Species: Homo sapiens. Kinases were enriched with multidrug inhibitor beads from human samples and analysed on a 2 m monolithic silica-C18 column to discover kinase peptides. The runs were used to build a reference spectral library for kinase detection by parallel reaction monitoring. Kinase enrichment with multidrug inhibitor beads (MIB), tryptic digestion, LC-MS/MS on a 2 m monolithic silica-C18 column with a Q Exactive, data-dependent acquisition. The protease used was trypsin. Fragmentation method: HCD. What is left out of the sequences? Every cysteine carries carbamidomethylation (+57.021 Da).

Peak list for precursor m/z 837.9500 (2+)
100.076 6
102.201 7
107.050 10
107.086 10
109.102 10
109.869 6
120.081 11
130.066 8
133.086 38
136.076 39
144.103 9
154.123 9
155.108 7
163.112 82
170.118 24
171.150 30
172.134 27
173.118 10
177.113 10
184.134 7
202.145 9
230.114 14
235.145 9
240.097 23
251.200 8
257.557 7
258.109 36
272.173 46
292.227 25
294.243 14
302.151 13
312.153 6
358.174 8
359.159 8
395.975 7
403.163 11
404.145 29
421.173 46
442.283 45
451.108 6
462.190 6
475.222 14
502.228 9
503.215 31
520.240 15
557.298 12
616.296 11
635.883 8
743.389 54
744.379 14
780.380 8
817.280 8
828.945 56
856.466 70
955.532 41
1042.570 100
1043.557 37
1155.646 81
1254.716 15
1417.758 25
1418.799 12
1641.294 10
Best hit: QEYVLSVLWDGLPR - near certain
Mods: none | Formula: C78H119N19O22 | Bonds covered: 10 of 13 | Protein: Tyrosine-protein kinase Fes/Fps (FES, P07332) | Location: 489-502 | Neutral mass: 1673.885 Da
Ions assigned: 272.173: y2 | 442.283: y4 | 557.298: y5 | 743.389: y6 | 856.466: y7 | 955.532: y8 | 1042.570: y9 | 1155.646: y10 | 1254.716: y11 | 1417.758: y12 | 258.109: b2 | 421.173: b3 | 520.240: b4 | 240.097: b2-H2O | 403.163: b3-H2O | 404.145: b3-NH3 | 502.228: b4-H2O | 503.215: b4-NH3 | 616.296: b5-NH3 | 230.114: a2 | 828.945: precursor-H2O^2 | 136.076: Imm-Y